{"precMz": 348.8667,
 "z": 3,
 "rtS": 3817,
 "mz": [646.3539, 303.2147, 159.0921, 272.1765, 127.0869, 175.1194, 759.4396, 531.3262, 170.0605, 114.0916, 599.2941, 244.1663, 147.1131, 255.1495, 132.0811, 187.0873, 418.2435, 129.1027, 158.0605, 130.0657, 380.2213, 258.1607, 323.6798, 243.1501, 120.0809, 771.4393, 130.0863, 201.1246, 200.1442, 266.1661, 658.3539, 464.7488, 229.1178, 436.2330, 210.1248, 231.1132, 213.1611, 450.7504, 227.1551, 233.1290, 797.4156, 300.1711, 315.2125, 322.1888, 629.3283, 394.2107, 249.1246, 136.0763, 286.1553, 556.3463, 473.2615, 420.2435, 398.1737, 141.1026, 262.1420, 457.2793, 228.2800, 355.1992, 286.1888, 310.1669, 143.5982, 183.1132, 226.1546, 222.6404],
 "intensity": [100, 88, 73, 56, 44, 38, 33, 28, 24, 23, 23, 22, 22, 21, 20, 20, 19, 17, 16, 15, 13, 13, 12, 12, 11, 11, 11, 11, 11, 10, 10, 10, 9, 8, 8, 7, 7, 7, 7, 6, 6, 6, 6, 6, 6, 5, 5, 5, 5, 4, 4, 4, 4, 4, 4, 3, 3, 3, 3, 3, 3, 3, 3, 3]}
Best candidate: VWIDLDKR (very high)
Error: +1.8 ppm
Share of listed intensity explained: 54%
Cleavages seen: 7 of 7
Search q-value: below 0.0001
Peak identities:
646.3539,y5
303.2147,y2
159.0921,imm. W
272.1765,int(WI-CO)
175.1194,y1
759.4396,y6
531.3262,y4
418.2435,y3
380.2213,y6^2
258.1607,a2
323.6798,y5^2
201.1246,int(ID-CO)
266.1661,y4^2
464.7488,y7-NH3^2
229.1178,int(ID)
300.1711,int(WI)
629.3283,y5-NH3
286.1553,b2
473.2615,y7^2
286.1888,y2-NH3
143.5982,y2-NH3^2

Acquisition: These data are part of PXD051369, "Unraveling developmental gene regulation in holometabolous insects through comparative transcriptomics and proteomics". organism=Bombyx mori. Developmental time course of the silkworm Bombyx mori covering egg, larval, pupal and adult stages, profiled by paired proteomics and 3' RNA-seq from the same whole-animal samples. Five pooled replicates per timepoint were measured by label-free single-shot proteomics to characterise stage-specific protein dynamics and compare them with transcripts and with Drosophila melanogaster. The sample: material: whole animal; time: pupa, day 3 post-pupation; stage: pupa. The protease used was trypsin. Mass spectrometer Orbitrap Exploris 480, fragmentation HCD.